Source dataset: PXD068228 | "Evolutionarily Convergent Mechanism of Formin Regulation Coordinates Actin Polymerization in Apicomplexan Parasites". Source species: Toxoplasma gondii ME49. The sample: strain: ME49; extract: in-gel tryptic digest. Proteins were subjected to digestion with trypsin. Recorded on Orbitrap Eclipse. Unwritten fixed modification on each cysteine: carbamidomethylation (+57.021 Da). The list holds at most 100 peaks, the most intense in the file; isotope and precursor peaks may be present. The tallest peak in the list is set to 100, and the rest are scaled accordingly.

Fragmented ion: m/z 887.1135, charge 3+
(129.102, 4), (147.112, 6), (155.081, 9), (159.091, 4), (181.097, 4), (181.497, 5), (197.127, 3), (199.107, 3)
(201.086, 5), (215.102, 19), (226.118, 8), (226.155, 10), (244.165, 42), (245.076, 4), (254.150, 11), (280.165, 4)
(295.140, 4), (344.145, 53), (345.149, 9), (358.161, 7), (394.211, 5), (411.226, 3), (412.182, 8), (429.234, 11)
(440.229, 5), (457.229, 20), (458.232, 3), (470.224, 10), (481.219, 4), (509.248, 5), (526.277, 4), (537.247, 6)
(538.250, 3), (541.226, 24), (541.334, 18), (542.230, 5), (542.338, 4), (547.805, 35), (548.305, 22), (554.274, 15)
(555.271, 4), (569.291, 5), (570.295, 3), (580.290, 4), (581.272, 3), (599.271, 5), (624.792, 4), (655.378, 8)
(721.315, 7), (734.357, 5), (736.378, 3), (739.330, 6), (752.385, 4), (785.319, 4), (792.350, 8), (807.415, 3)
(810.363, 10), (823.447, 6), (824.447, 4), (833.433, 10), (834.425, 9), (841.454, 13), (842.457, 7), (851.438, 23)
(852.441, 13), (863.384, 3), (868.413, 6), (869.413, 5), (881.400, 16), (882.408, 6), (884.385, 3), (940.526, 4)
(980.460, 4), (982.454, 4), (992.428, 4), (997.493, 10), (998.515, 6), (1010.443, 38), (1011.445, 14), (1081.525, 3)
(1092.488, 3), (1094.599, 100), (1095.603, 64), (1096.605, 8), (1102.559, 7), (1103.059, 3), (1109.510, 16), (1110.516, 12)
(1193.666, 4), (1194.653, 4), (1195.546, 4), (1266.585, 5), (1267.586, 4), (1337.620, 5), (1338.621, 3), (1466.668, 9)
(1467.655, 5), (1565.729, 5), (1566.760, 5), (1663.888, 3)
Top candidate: VDEIPQGEEPTAAEVPGVWNPTVPK (almost certain)
Elemental formula: C119H183N29O40 | Monoisotopic mass: 2658.3177 Da | Bond coverage: 14 of 24 | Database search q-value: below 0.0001 | Protein: AT hook motif domain-containing protein (TGME49_278750, S8ESJ7) | Protein positions: 535-559 | Taxon: Toxoplasma gondii | Neutral mass: 2658.319 Da | Order taken from the database: V1-D2, P5-T11, P16-G17, P21-V23
Ion assignments: 147.11 -> y1 +K | 244.17 -> y2 +P | 541.33 -> y5 +PTV | 655.38 -> y6 +N | 841.45 -> y7 +W | 940.53 -> y8 +V | 1094.60 -> y10 +PG | 547.81 -> y10^2 | 1193.67 -> y11 +V | 215.10 -> b2 +VD | 344.15 -> b3 +E | 457.23 -> b4 +I | 1195.55 -> b11 | 1266.59 -> b12 +A | 1337.62 -> b13 +A | 1466.67 -> b14 +E | 1565.73 -> b15 +V | 129.10 -> y1-H2O | 226.16 -> y2-H2O | 823.45 -> y7-H2O | 429.23 -> a4 | 155.08 -> int PG | 181.10 -> int PT-H2O | 197.13 -> int VP | 199.11 -> int PT | 201.09 -> int AE | 226.12 -> int PQ | 245.08 -> int DE | 254.15 -> int VPG | 358.16 -> int DEI | 412.18 -> int PQGE | 440.23 -> int PGVW | 470.22 -> int PTAAE | 541.23 -> int PQGEE | 554.27 -> int PGVWN | 569.29 -> int PTAAEV | 159.09 -> immonium W | 345.15 -> b3+i | 458.23 -> b4+i | 542.23 -> int PQGEE+i | 542.34 -> y5+i | 548.31 -> y10^2+i | 570.30 -> int PTAAEV+i | 824.45 -> y7-H2O+i | 842.46 -> y7+i | 1095.60 -> y10+i | 1096.61 -> y10+2i | 1267.59 -> b12+i | 1338.62 -> b13+i